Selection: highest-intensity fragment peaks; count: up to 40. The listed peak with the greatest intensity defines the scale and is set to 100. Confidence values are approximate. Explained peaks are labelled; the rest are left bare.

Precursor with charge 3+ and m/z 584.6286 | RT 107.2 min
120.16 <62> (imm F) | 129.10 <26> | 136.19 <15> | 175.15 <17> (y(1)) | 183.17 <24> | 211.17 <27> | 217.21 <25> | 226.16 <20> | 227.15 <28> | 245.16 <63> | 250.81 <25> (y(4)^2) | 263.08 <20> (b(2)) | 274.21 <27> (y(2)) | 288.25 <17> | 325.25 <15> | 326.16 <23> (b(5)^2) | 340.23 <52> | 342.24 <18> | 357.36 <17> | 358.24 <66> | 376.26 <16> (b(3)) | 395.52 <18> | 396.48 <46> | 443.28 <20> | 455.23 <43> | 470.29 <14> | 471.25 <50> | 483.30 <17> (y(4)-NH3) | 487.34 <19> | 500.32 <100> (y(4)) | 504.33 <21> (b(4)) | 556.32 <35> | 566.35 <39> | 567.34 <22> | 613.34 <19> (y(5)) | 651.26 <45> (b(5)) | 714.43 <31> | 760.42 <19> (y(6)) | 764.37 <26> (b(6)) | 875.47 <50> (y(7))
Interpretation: DM(+15.99)LQM(+15.99)LIDFLPEVR 0.65; alternatively DM(+15.99)LQM(+15.99)LLDFLPEVR 0.30
I/L variants: identical fragment masses.

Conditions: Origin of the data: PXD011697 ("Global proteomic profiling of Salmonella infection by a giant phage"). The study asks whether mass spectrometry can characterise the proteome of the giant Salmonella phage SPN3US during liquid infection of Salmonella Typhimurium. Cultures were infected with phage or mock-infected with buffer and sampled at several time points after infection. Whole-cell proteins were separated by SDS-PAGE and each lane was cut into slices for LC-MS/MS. Conditions of this sample: organism: Salmonella enterica serovar Typhimurium; material: cells; medium: M9CA medium with glucose. The enzyme used for digestion was trypsin. Instrument: Orbitrap Fusion Lumos. The fragment scans are low resolution (about ±0.5 m/z).